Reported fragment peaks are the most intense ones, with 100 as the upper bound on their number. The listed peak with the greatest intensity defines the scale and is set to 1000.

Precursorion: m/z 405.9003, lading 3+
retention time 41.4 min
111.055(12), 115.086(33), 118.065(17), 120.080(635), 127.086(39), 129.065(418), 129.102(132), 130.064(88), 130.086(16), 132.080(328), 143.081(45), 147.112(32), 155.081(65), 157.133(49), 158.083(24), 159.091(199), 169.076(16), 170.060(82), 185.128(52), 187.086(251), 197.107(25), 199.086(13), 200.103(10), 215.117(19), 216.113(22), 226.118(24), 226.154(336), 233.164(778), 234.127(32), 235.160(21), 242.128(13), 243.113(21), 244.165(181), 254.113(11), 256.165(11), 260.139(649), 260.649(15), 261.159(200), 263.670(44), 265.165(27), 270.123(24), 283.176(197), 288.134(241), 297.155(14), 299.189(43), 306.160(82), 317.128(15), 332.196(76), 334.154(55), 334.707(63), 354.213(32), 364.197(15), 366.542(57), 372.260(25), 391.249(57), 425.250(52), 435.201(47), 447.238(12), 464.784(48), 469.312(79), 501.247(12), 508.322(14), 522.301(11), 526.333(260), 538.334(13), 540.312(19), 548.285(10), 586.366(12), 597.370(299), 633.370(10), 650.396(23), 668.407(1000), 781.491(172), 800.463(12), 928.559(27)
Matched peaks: {"y1": 147.112, "y2": 244.165, "y3": 372.260, "y4": 469.312, "y4^2": 235.160, "y5": 526.333, "y5^2": 263.670, "y6": 597.370, "y6^2": 299.189, "y7": 668.407, "y7^2": 334.707, "y8": 781.491, "y8^2": 391.249, "y9": 928.559, "y9^2": 464.784, "b2": 288.134, "b3": 435.201, "b4": 548.285, "y1-H2O": 129.102, "y1-NH3": 130.086, "y2-H2O": 226.154, "b2-H2O": 270.123, "a2": 260.139, "int AA-CO": 115.086, "int GP-CO": 127.086, "int AG": 129.065, "int AA": 143.081, "int GP": 155.081, "int IA-CO": 157.133, "int IA": 185.128, "int AAG": 200.103, "int AGP": 226.118, "int FI-CO": 233.164, "int IAA": 256.165, "int FI": 261.159, "int GPK": 283.176, "int AAGP": 297.155, "int WF-CO": 306.160, "int FIA": 332.196, "int WF": 334.154, "int AGPK": 354.213, "int WFI": 447.238, "Imm-F": 120.080, "Imm-W": 159.091}
Best hit: TWFIAAGPKPK, very high
Chemical formula: C60H90N14O13
Monoisotopic mass: 1214.6812 Da
Share of listed intensity explained: 84%
Bond coverage: 9 of 10

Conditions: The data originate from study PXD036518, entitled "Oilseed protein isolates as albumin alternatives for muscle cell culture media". Digestion: trypsin. Peptides were fragmented with HCD and the spectra were recorded on Orbitrap Exploris 480.